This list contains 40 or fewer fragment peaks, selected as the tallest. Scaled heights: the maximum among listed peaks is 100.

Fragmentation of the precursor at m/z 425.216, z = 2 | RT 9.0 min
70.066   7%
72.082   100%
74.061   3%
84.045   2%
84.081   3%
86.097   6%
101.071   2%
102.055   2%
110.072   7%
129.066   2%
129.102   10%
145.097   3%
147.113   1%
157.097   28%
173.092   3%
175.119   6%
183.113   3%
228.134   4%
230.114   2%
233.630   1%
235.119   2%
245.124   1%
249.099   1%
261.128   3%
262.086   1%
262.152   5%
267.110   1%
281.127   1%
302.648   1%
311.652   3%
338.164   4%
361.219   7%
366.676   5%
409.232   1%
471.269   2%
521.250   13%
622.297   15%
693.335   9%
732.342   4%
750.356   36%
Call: VGATC(+57.02)VSR (0.99)
Calculated monoisotopic mass: 848.4174 Da; Bond coverage: 7 of 7; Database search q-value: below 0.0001; Protein's organism: Myxococcus xanthus; Residues whose order the peaks leave open: none
What each peak is: {"imm. V": 72.082, "imm. T": 74.061, "internal-GA-CO": 101.071, "internal-GA": 129.066, "a2": 129.102, "internal-AT-CO": 145.097, "b2": 157.097, "internal-AT": 173.092, "y1": 175.119, "b3": 228.134, "internal-GAT": 230.114, "y2-NH3": 245.124, "y4 2+": 261.128, "internal-TC(+57.02)": 262.086, "y2": 262.152, "y5-H2O 2+": 302.648, "y5 2+": 311.652, "y6-H2O 2+": 338.164, "y3": 361.219, "y7-H2O 2+": 366.676, "y4": 521.250, "y5": 622.297, "y6": 693.335, "y7-H2O": 732.342, "y7": 750.356}

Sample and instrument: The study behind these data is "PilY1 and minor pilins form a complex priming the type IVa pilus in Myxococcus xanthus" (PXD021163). The sample analysed here came from Myxococcus xanthus DK 1622. The sample: strain: DK1622 derivative. Digestion: trypsin. The spectra were recorded on Q Exactive.